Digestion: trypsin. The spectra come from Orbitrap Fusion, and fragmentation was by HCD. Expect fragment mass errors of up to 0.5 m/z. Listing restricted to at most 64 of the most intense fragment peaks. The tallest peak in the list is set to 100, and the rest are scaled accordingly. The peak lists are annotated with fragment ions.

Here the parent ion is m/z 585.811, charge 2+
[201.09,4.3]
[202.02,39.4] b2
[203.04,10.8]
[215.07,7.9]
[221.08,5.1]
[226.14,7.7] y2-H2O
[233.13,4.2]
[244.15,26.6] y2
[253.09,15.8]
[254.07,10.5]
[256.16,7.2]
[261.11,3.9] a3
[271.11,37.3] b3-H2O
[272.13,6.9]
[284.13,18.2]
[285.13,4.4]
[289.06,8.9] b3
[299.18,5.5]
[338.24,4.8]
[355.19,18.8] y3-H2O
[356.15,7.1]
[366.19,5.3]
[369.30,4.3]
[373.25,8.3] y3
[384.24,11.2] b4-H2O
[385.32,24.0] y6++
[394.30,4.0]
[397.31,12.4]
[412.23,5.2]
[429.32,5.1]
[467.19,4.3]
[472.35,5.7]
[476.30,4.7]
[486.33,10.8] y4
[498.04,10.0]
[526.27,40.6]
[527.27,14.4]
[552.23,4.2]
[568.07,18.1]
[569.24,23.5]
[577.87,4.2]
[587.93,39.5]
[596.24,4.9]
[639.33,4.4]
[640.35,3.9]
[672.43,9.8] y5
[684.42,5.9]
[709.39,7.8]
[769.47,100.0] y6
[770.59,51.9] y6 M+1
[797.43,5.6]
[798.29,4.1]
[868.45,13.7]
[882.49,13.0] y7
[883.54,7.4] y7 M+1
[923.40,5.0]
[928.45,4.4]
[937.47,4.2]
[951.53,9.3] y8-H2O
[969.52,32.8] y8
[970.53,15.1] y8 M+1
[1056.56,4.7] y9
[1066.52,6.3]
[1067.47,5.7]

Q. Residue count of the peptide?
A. The peptide is 10 residues long.

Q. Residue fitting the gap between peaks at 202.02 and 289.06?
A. Taking the difference yields 87.04, in agreement with serine (S), residue mass 87.03.

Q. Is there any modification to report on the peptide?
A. No reportable modification.

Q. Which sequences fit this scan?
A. NSSLPWIEPK 99%

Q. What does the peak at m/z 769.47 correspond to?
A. m/z 769.47 corresponds to y6, i.e. the last 6 residues (PWIEPK), charge 1+.

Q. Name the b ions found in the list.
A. b2 and b3.

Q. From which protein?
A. Rhodanese-like domain-containing protein 4, chloroplastic (STR4, Q9M158), residues 243 to 252; the same sequence is also encoded elsewhere (other genes: 4).

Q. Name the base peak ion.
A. Identity of m/z 769.47: y6 - the last 6 residues (PWIEPK), charge 1+.